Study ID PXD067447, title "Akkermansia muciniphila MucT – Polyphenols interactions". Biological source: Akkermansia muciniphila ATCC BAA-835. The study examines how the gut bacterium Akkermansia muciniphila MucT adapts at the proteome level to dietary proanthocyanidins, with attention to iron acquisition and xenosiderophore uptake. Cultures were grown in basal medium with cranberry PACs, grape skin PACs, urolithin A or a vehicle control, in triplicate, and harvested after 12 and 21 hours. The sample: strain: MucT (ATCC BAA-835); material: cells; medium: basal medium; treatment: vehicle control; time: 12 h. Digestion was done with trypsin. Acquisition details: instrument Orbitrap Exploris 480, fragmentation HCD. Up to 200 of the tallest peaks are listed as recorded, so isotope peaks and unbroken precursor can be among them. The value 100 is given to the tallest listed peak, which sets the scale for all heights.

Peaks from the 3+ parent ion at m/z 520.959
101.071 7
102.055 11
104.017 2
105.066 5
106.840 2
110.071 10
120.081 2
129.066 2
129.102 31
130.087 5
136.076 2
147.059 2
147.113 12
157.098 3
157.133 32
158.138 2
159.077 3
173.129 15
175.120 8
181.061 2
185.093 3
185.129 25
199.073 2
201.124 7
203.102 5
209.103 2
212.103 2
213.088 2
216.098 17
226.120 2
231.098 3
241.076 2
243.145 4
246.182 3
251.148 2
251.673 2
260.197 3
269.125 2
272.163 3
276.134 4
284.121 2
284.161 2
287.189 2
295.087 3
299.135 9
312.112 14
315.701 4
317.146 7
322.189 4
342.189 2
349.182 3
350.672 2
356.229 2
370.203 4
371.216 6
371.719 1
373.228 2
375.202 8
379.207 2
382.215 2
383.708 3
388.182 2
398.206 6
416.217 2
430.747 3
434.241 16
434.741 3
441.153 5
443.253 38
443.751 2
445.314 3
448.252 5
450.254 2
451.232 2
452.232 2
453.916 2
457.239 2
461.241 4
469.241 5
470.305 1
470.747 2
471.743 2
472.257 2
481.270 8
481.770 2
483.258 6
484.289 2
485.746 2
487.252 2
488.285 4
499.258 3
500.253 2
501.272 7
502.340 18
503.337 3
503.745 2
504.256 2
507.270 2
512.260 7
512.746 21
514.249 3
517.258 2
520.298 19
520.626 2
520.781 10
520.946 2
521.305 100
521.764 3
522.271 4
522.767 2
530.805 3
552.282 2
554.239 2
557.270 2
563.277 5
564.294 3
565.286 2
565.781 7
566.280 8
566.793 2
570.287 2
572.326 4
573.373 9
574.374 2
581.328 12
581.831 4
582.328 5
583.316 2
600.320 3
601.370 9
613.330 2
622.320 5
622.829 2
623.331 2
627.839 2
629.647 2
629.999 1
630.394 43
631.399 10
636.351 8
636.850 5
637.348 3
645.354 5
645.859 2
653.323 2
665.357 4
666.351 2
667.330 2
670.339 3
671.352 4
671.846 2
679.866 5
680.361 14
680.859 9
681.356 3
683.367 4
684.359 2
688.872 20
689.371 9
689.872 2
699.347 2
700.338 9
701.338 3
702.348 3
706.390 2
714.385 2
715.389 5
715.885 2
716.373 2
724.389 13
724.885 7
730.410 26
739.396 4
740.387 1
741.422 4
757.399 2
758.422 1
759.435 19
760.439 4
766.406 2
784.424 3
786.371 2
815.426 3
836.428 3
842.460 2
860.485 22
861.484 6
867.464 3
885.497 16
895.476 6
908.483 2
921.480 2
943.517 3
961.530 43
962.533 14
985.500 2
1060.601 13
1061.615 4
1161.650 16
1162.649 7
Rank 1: LASQTVTTEGAGGKLK
Match confidence: confident
Not ruled out: -
PTMs: none; Formula: C66H117N19O24; Backbone bonds with an ion: 14 of 15; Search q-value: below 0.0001; From protein: Nucleoid-associated protein Amuc_1227 (Amuc_1227, B2URG7); Taxon: Akkermansia muciniphila; Stretches of unproven order: G13-K14
Fragment ions: Q immonium = 101.071; E immonium = 102.055; int GA = 129.066; y1-H2O = 129.102; y1-NH3 = 130.087; y1 = 147.113; a2 = 157.133; a2 M+1 = 158.138; int AS = 159.077; int TV-CO = 173.129; int TT-H2O = 185.093; b2 = 185.129; int TV = 201.124; int TT = 203.102; int TE-H2O = 213.088; int SQ = 216.098; int TE = 231.098; int GGK = 243.145; y5++ = 251.673; y2 = 260.197; b3 = 272.163; y6++ = 287.189; int SQT-H2O = 299.135; y7++ = 315.701; int SQT = 317.146; int GGKL = 356.229; y8-H2O++ = 371.216; y8-H2O++ M+1 = 371.719; int ASQT = 388.182; int SQTV = 416.217; y9++ = 430.747; y4 = 445.314; y10++ = 481.270; y10++ M+1 = 481.770; b5-H2O = 483.258; b5 = 501.272; y5 = 502.340; y11++ = 530.805; y12-H2O++ = 572.326; y6 = 573.373; y6 M+1 = 574.374; y12++ = 581.328; y12++ M+1 = 581.831; b6-NH3 = 583.316; y7 = 630.394; y7 M+1 = 631.399; y13-H2O++ = 636.351; y13-H2O++ M+1 = 636.850; y13-H2O++ M+2 = 637.348; y13++ = 645.354; y13++ M+1 = 645.859; y14-H2O++ = 679.866; y14-NH3++ = 680.361; y14-NH3++ M+1 = 680.859; y14-NH3++ M+2 = 681.356; b7-H2O = 683.367; b7-NH3 = 684.359; y14++ = 688.872; y14++ M+1 = 689.371; y14++ M+2 = 689.872; y15-H2O++ = 715.389; y15-H2O++ M+1 = 715.885; y15++ = 724.389; y15++ M+1 = 724.885; y8-H2O = 741.422; y8 = 759.435; y8 M+1 = 760.439; b8-H2O = 784.424; y9 = 860.485; y9 M+1 = 861.484; y10-H2O = 943.517; y10 = 961.530; y10 M+1 = 962.533; y11 = 1060.601; y12 = 1161.650; y12 M+1 = 1162.649